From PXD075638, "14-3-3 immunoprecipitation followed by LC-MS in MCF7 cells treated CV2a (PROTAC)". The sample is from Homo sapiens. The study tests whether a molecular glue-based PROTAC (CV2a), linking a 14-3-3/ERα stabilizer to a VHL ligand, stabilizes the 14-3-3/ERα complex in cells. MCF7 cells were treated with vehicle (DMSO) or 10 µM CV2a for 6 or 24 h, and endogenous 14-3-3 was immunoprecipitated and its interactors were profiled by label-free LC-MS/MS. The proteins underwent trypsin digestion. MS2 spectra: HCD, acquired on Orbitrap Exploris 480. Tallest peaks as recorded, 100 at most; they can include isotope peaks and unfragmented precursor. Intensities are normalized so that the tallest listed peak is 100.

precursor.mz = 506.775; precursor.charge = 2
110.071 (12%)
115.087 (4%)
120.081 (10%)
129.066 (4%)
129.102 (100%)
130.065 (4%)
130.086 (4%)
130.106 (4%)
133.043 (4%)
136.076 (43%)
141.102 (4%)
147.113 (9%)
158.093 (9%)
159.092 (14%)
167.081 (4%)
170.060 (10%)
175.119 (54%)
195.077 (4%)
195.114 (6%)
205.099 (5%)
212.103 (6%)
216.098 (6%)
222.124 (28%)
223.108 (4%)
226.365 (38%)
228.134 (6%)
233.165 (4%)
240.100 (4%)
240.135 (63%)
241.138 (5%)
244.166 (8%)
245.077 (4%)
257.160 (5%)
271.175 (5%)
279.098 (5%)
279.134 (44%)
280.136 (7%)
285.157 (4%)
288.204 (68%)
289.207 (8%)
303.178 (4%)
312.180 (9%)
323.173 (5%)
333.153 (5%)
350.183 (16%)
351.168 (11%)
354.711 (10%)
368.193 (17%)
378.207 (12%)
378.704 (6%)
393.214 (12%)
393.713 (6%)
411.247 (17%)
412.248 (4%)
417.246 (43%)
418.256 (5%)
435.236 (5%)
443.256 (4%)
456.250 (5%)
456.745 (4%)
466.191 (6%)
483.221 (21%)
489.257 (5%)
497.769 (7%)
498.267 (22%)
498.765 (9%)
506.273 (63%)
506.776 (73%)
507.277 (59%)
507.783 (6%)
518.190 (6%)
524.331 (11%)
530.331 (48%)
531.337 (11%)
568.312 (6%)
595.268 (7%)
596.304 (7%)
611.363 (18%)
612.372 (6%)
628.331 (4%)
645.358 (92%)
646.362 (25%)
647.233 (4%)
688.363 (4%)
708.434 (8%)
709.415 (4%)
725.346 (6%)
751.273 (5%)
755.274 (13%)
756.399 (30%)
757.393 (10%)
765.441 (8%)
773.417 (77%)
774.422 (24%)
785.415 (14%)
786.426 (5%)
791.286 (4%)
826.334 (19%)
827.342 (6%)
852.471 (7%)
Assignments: 175.119 [y1 +R]; 288.204 [y2 +I]; 417.246 [y3 +E]; 530.331 [y4 +L]; 645.358 [y5 +D]; 773.417 [y6 +Q]; 240.135 [b2 +[Gln->pyro-Glu]-QK]; 368.193 [b3 +Q]; 483.221 [b4 +D]; 596.304 [b5 +L]; 725.346 [b6 +E]; 158.093 [y1-NH3]; 271.175 [y2-NH3]; 628.331 [y5-NH3]; 378.207 [y6-H2O++]; 222.124 [b2-H2O]; 223.108 [b2-NH3]; 350.183 [b3-H2O]; 351.168 [b3-NH3]; 466.191 [b4-NH3]; 568.312 [a5]; 497.769 [precursor-H2O++]; 498.267 [precursor-NH3++]; 506.776 [precursor++]; 257.160 [int KQ]; 241.138 [b2 isotope]; 289.207 [y2 isotope]; 498.765 [precursor-NH3++ isotope]; 507.277 [precursor++ isotope]; 507.783 [precursor++ 2nd isotope]; 531.337 [y4 isotope]; 646.362 [y5 isotope]; 774.422 [y6 isotope]
Sequence: [Gln->pyro-Glu]-QKQDLEIR
Chance of being right: 0.99
Alternative assignments: n/a
Modifications: cyclisation to pyroglutamate on the N-terminus; Molecular formula: C43H73N13O15; Theoretical neutral mass: 1011.5349 Da; Matched intensity: 53%; From protein: Unconventional myosin-Vc (MYO5C, Q9NQX4); Order not fixed by the main ion series: Q1-K2
Looks chimeric with: QEYDESGPSIVHR, 3+, precursor 506.24. Ions: 312.180 [y2]; 411.247 [y3]; 524.331 [y4]; 611.363 [y5]; 765.441 [y7]; 852.471 [y8]